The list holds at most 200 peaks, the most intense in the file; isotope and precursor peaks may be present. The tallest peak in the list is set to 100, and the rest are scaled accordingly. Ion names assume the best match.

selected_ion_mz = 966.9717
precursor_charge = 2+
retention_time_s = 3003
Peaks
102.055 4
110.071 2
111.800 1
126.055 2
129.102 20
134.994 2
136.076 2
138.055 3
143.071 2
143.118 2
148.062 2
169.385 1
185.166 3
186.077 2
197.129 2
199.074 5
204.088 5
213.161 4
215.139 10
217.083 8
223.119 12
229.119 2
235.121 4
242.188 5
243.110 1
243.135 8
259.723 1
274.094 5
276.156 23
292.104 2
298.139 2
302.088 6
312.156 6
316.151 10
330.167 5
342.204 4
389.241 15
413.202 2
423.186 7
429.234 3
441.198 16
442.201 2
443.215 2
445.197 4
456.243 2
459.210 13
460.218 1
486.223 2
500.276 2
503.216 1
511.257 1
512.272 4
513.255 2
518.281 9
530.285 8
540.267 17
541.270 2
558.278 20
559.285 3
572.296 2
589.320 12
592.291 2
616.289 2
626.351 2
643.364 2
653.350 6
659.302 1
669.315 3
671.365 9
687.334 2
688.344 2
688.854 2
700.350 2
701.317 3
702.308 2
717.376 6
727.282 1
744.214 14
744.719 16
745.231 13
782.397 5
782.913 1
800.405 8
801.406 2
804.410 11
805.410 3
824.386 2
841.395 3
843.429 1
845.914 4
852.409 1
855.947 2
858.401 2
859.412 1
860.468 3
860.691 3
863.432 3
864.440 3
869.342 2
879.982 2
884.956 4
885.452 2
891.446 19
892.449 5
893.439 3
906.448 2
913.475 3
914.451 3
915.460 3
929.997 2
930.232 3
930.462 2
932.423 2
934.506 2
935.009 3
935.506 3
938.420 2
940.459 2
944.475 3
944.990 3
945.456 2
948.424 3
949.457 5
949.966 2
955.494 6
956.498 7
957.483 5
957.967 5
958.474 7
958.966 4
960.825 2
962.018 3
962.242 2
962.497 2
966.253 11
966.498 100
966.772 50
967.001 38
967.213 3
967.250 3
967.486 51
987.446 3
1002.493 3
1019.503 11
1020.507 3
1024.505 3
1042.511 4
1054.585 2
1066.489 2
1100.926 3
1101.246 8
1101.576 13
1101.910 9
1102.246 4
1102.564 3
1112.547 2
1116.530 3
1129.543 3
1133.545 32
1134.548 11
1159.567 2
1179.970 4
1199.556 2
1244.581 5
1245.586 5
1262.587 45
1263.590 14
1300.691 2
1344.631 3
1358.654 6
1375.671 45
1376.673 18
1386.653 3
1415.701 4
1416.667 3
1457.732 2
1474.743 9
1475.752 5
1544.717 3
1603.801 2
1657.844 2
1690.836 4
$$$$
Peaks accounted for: y1 +E at 148.062, y2 +K at 276.156, y3 +L at 389.241, y4 +E at 518.281, y5 +A at 589.320, y6 +Q at 717.376, y7 +S at 804.410, y8 +S at 891.446, y9 +Q at 1019.503, y10 +N at 1133.545, y11 +E at 1262.587, y12 +L at 1375.671, y12(2+) at 688.344, y13 +V at 1474.743, y14 +E at 1603.801, y15 +S at 1690.836, y15(2+) at 845.914, b2 +EL at 243.135, b3 +S at 330.167, b4 +E at 459.210, b5 +V at 558.278, b6 +L at 671.365, b7 +E at 800.405, b8 +N at 914.451, b9 +Q at 1042.511, b10 +S at 1129.543, b12 +SQ at 1344.631, b14 +AE at 1544.717, b16(2+) +LK at 893.439, y4-H2O at 500.276, y5-NH3 at 572.296, y6-NH3 at 700.350, y10-NH3 at 1116.530, y11-H2O at 1244.581, y12-NH3 at 1358.654, y13-NH3 at 1457.732, b3-H2O at 312.156, b4-H2O at 441.198, b5-H2O at 540.267, b6-H2O at 653.350, b7-H2O at 782.397, b9-H2O at 1024.505, b11-NH3 at 1199.556, a1 at 102.055, a2 at 215.139, a5 at 530.285, a6 at 643.364, precursor-H2O(2+) at 957.967, precursor-NH3(2+) at 958.474, internal-VL-CO at 185.166, internal-SE-H2O at 199.074, internal-VL at 213.161, internal-SE at 217.083, internal-EV at 229.119, internal-LK at 242.188, internal-NQ at 243.110, internal-SEV-H2O at 298.139, internal-SEV at 316.151, internal-EVL at 342.204, internal-LSEV at 429.234, internal-VLEN at 456.243, b4-H2O 13C at 442.201, b5-H2O 13C at 541.270, b5 13C at 559.285, b7 13C at 801.406, y7 13C at 805.410, y8 13C at 892.449, b8 13C at 915.460, y9 13C at 1020.507, y10 13C at 1134.548, y11-H2O 13C at 1245.586, y11 13C at 1263.590, y12 13C at 1376.673, y13 13C at 1475.752
Proposed sequence: ELSEVLENQSSQAELKE (99%)
Modified residues: none
Monoisotopic mass: 1931.9324 Da
Matched intensity: 49%
Backbone bonds with an ion: 15 of 16
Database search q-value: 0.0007
Order not shown by the fragments: E1-L2

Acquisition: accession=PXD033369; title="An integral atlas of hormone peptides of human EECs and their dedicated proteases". The biological source of the sample is Homo sapiens. Sample details: genotype: wild type. No protease was used to prepare these peptides. Instrument = Orbitrap Exploris 480.